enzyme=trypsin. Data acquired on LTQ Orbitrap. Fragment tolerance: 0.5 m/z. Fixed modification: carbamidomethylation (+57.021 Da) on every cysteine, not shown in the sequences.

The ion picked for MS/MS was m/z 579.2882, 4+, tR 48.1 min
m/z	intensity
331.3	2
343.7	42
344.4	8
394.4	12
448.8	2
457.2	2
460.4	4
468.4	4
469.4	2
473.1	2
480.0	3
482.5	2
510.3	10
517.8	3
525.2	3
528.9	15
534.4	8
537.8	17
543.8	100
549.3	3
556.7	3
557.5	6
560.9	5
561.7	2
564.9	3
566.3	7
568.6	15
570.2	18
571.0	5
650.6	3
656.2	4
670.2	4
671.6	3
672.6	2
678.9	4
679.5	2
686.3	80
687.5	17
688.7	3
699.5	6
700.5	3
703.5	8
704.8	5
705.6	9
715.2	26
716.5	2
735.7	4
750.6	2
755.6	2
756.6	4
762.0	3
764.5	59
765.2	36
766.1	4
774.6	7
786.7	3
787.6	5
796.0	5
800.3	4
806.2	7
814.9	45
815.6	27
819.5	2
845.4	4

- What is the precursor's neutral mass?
  (m/z − 1.00728) × 4 = 2313.124 Da.

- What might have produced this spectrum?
  AEKEEEEINKVEVTPEEPSK
Estimated probability: 99%

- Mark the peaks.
  331.3,y3
343.7,y6++
394.4,y7++
510.3,b13+++
543.8,b14+++
570.2,b5-NH3 or b15-H2O+++
686.3,y6
687.5,y6 M+1
705.6,y18+++
715.2,b12++
764.5,b13++
814.9,b14++
845.4,b7

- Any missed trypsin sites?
  The enzyme failed to cut after K3 and K10, giving a count of 2.